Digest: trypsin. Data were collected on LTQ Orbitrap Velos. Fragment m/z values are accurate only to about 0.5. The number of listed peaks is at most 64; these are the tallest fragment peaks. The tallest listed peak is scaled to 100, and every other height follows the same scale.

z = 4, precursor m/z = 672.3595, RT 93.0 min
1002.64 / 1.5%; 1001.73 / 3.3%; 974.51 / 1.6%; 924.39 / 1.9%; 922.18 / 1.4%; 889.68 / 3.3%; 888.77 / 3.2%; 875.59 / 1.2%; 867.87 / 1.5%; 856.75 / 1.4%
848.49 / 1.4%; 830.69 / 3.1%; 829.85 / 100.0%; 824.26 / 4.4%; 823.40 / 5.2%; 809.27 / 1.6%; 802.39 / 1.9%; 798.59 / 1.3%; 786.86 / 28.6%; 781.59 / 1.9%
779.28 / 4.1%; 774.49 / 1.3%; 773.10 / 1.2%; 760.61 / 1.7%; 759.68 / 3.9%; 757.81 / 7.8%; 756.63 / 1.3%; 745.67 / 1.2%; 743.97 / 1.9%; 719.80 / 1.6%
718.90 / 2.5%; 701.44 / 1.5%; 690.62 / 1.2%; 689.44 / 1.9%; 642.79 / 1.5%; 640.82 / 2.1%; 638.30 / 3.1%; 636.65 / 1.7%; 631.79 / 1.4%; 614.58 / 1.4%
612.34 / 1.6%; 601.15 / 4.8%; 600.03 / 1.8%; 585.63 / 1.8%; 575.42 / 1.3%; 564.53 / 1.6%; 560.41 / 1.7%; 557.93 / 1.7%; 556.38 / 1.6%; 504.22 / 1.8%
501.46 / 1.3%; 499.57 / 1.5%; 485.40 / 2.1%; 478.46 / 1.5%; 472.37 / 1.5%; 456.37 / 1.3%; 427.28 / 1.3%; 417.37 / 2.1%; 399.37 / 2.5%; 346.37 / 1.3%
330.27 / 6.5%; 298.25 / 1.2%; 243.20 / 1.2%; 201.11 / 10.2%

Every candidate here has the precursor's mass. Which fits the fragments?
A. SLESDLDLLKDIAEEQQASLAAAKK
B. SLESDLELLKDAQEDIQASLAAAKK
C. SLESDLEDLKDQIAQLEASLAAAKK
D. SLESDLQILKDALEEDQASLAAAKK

Option C: SLESDLEDLKDQIAQLEASLAAAKK.

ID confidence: high, 99%
Fragment ions: 759.68 y8, 888.77 y9, 1001.73 y10, 601.15 y12++, 779.28 y15++, 757.81 y21+++, 786.86 y22+++, 829.85 y23+++, 201.11 b2, 330.27 b3, 889.68 b8, 760.61 y8 13C